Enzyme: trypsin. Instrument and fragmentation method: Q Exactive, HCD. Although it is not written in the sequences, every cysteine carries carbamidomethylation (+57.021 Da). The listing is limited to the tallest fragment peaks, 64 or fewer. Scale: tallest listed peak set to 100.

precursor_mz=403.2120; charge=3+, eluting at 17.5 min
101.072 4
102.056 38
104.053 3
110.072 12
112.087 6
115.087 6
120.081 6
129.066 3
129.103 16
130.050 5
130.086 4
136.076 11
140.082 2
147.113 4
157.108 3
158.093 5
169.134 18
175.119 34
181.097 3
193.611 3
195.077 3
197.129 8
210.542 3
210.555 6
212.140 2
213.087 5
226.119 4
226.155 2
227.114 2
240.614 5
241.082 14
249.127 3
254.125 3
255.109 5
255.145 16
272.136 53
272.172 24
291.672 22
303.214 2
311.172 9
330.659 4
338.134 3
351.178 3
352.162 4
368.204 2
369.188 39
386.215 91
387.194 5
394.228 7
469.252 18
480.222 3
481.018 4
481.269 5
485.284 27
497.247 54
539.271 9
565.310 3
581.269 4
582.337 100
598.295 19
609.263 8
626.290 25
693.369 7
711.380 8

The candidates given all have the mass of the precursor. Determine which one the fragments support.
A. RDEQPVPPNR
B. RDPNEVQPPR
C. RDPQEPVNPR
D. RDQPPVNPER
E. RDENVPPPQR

Best fit: C

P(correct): 99%
Fragment annotation:
175.119	y_1
272.172	y_2
386.215	y_3
193.611	y_3++
485.284	y_4
582.337	y_5
291.672	y_5++
711.380	y_6
272.136	b_2
369.188	b_3
497.247	b_4
249.127	b_4++
626.290	b_5
157.108	y_1-H2O
158.093	y_1-NH3
255.145	y_2-NH3
368.204	y_3-H2O
565.310	y_5-NH3
693.369	y_6-H2O
254.125	b_2-H2O
255.109	b_2-NH3
351.178	b_3-H2O
352.162	b_3-NH3
480.222	b_4-NH3
240.614	b_4-NH3++
609.263	b_5-NH3
469.252	a_4
598.295	a_5
169.134	int. PV-CO
197.129	int. PV
213.087	int. DP
226.119	int. PQ
311.172	int. PVN
101.072	imm(Q)
102.056	imm(E)
112.087	imm(R-NH3)